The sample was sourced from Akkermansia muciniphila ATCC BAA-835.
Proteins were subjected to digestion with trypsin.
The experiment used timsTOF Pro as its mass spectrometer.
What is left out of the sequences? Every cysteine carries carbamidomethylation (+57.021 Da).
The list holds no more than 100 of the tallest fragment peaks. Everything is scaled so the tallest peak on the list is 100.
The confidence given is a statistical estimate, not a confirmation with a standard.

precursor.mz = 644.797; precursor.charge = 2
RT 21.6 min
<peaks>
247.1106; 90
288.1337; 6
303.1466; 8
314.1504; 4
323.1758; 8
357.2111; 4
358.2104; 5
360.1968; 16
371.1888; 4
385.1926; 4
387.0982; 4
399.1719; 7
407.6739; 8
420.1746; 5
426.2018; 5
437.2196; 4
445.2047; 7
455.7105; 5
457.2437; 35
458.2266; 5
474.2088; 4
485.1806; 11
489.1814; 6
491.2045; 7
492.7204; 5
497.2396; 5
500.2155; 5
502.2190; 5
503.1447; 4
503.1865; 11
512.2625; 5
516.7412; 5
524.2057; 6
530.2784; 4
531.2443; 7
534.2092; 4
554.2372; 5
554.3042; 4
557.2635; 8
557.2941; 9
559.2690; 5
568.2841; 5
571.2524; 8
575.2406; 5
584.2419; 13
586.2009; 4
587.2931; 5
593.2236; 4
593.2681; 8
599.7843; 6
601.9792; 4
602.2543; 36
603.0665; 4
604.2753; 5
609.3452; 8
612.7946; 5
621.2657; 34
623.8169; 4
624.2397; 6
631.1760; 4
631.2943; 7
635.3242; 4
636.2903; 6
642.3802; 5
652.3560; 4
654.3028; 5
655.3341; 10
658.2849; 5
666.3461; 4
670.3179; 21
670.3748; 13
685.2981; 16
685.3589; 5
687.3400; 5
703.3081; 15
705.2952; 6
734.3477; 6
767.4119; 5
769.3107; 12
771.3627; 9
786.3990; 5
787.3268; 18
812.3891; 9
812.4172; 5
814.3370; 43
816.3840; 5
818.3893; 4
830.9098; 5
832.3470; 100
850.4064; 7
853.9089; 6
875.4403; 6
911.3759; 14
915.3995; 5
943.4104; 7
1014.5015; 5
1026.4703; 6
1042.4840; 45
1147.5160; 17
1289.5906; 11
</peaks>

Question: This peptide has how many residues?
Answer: Residue count: 12.

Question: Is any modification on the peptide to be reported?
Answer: No, nothing to report.

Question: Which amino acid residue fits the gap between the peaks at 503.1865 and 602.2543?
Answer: Taking the difference yields 99.0678, in agreement with valine (V), residue mass 99.0684.

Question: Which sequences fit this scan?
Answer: CGIGDVTEPLPM
ID confidence: very high

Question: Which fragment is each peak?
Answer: y2 = 247.1106 | a3 = 303.1466 | y3 = 360.1968 | y4 = 457.2437 | b5-H2O = 485.1806 | b5 = 503.1865 | y5-H2O = 568.2841 | b6-H2O = 584.2419 | b6 = 602.2543 | prec-NH3++ = 636.2903 | b7-H2O = 685.2981 | y6 = 687.3400 | b7 = 703.3081 | y7 = 786.3990 | b8-H2O = 814.3370 | b8 = 832.3470 | b9-H2O = 911.3759 | b10 = 1042.4840

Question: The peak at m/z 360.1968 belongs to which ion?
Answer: m/z 360.1968 is labelled y3, which refers to the last 3 residues (LPM), charge 1+.